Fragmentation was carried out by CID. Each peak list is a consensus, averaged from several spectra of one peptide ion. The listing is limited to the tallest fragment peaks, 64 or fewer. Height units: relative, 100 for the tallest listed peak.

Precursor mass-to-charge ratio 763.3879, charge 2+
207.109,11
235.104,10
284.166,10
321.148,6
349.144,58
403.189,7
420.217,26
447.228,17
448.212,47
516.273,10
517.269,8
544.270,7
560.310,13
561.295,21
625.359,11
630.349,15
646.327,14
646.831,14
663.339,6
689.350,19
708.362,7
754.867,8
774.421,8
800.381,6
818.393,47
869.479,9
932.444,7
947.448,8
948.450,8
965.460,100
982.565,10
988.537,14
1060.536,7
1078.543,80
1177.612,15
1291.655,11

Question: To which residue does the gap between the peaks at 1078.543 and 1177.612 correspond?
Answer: Between the peaks lies a gap of 99.069, matching valine (V), for which the residue mass is 99.068.

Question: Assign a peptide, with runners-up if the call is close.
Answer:
1. SFNVLFEEIYHK: 0.99

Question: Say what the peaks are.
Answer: y2 (284.166), y3 (447.228), y4 (560.310), y5 (689.350), y6 (818.393), y7 (965.460), y8 (1078.543), y9 (1177.612), y10 (1291.655), y10++ (646.327), b2 (235.104), b3 (349.144), b4 (448.212), b5 (561.295), b6 (708.362), y6-H2O (800.381), y7-H2O (947.448), y8-H2O (1060.536), b5-NH3 (544.270), a2 (207.109), a3 (321.148), a4 (420.217), precursor-NH3++ (754.867), y10++ isotope (646.831), y7-H2O isotope (948.450)

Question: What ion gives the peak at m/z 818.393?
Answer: Identity of m/z 818.393: y6 - the last 6 residues (EEIYHK), charge 1+.

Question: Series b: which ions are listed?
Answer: b2, b3, b4, b5 and b6.

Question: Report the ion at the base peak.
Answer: m/z 965.460 is y7: the last 7 residues (FEEIYHK), charge 1+.

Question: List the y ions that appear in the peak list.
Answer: y2, y3, y4, y5, y6, y7, y8, y9 and y10.